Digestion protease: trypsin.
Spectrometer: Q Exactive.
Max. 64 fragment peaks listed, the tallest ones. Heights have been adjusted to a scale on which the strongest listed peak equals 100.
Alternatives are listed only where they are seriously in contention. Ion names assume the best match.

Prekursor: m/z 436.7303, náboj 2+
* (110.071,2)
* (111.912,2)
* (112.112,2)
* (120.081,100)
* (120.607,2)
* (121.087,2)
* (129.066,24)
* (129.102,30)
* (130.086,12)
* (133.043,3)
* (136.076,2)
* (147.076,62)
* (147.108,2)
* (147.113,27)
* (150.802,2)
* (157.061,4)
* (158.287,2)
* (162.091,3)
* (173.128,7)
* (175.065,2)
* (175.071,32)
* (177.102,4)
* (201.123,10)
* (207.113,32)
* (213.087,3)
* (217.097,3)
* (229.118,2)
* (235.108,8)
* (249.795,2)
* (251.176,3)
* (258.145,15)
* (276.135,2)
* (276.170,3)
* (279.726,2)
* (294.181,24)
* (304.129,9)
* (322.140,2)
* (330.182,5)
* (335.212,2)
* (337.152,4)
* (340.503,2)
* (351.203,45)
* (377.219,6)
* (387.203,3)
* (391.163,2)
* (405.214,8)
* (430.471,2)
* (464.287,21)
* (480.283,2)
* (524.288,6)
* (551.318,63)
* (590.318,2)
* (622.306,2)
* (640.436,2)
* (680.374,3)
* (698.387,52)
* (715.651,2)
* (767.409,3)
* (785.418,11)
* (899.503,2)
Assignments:
y1 +K: 147.11
y2 +F: 294.18
y3 +G: 351.20
y4 +L: 464.29
y5 +S: 551.32
y6 +F: 698.39
y7 +S: 785.42
b2 +SS: 175.07
b3 +F: 322.14
y1-H2O: 129.10
y1-NH3: 130.09
y2-H2O: 276.17
y6-H2O: 680.37
y7-H2O: 767.41
b2-H2O: 157.06
b3-H2O: 304.13
b4-H2O: 391.16
a2: 147.08
internal-SL-CO: 173.13
internal-SL: 201.12
internal-SF-CO: 207.11
internal-SF-H2O: 217.10
internal-SF: 235.11
internal-SLG: 258.15
internal-FSLG: 405.21
F immonium: 120.08
Peptide candidates:
  SSFSLGFK (99%)
Calculated mass: 871.4440 Da; Precursor error: +2.4 ppm; Intensity explained: 84%; Cleavages seen: 7 of 7; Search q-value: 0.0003; Order not fixed by the main ion series: none